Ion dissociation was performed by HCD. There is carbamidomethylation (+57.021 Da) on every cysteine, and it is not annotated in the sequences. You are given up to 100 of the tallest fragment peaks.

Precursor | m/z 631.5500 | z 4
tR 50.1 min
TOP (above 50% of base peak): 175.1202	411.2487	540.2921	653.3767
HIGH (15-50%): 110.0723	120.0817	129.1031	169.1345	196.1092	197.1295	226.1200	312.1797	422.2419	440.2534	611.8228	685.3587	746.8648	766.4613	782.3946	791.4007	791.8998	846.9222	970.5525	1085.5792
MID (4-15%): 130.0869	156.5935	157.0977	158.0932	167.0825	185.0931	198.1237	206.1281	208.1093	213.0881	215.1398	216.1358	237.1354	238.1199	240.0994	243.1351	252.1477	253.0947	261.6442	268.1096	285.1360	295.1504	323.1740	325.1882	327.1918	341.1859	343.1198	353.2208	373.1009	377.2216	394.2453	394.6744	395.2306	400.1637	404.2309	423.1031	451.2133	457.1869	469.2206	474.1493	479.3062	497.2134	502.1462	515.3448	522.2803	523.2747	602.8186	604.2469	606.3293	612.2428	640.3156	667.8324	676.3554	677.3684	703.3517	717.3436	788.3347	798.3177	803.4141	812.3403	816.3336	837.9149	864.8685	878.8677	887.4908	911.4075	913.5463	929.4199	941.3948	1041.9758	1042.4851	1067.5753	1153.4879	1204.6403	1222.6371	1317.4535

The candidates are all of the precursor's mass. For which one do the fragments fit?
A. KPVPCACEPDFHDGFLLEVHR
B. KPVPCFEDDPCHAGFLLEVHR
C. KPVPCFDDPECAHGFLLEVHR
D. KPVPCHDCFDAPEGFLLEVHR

Answer: A

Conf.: fairly high, 90%
Explained peaks:
- 540.2921: y4
- 411.2487: y3
- 653.3767: y5
- 175.1202: y1
- 169.1345: internal-PV-CO
- 970.5525: y8
- 312.1797: y2
- 1085.5792: y9
- 846.9222: y14-H2O++
- 766.4613: y6
- 110.0723: H immonium
- 791.8998: y13++ isotope
- 791.4007: y13++
- 120.0817: F immonium
- 197.1295: internal-PV
- 685.3587: y11++
- 611.8228: y10++
- 782.3946: y13-H2O++
- 285.1360: internal-FH
- 213.0881: internal-PD
- 522.2803: y4-H2O
- 1222.6371: y10
- 612.2428: internal-PDFHD
- 253.0947: internal-HD
- 400.1637: internal-DFH
- 1067.5753: y9-H2O
- 185.0931: internal-PD-CO
- 261.6442: y4-H2O++
- 497.2134: internal-PDFH
- 676.3554: y11-H2O++
- 602.8186: y10-H2O++
- 295.1504: y2-NH3
- 215.1398: internal-LE-CO
- 457.1869: internal-FHDG
- 327.1918: y5++
- 156.5935: y2++
- 237.1354: internal-VH
- 243.1351: internal-LE
- 158.0932: y1-NH3
- 206.1281: y3++
- 1204.6403: y10-H2O